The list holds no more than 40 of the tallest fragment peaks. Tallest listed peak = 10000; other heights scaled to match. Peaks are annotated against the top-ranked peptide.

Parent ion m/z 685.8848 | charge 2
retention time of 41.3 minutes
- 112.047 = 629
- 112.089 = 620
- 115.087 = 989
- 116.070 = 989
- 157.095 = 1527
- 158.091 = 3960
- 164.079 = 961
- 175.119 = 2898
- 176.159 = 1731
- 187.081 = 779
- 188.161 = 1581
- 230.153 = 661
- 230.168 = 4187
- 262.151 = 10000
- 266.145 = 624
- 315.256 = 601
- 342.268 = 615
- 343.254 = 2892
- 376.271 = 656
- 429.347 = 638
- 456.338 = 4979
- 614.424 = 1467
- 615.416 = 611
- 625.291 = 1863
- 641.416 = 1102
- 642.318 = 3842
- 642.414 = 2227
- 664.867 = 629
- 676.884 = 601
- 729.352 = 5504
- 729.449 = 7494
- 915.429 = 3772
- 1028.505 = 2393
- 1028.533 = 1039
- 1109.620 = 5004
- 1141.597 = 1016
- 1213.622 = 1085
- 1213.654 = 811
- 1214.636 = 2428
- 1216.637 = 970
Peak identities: 175.12 y1 | 262.15 y2 | 642.32 y6 | 729.35 y7 | 915.43 y8 | 1028.51 y9 | 343.25 b1 | 456.34 b2 | 642.41 b3 | 729.45 b4 | 1109.62 b8 | 158.09 y1-NH3 | 625.29 y6-NH3 | 315.26 a1 | 614.42 a3 | 676.88 prec-H2O²⁺ | 230.17 tag ion
Likeliest peptide: [+229.1629]-LLWSPPADSR
Confidence: 99%
Precursor error: -0.5 ppm; Matched intensity: 74%; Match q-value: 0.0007; Neutral mass: 1369.755 Da

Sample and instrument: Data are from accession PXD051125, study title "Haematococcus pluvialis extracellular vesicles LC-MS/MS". enzyme=trypsin.